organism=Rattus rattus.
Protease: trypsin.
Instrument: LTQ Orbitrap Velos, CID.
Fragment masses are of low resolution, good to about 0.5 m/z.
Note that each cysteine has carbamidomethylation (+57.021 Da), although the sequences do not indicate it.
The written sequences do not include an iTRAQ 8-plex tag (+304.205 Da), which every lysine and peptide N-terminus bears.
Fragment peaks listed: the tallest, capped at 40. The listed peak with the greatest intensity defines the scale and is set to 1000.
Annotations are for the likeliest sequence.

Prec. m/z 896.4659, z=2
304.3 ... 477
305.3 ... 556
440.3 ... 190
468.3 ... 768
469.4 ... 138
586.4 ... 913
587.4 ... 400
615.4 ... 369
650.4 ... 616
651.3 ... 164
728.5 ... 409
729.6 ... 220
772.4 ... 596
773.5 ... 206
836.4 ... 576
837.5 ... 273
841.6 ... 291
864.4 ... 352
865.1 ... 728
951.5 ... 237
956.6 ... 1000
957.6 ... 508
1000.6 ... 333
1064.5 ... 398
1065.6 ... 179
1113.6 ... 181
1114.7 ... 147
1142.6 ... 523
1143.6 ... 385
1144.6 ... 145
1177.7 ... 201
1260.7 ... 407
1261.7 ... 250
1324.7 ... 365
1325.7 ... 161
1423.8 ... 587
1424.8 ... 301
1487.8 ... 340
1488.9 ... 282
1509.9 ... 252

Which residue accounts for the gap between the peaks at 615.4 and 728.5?
The gap is 113.1, which matches leucine or isoleucine (L/I), residue mass 113.1.

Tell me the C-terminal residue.
Arginine, written R.

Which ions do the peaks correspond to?
y5 650.4
y7 836.4
y8 951.5
y9 1064.5
y10 1177.7
y11 1324.7
b1 468.3
b2 615.4
b3 728.5
b4 841.6
b5 956.6
b7 1142.6
a1 440.3
b1 isotope 469.4
y5 isotope 651.3
b3 isotope 729.6
y7 isotope 837.5
b5 isotope 957.6
y9 isotope 1065.6
b7 isotope 1143.6
y11 isotope 1325.7

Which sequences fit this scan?
* YFLLDADM(+15.99)QSLR: 99%

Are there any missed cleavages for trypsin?
No.

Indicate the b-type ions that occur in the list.
b1, b2, b3, b4, b5 and b7.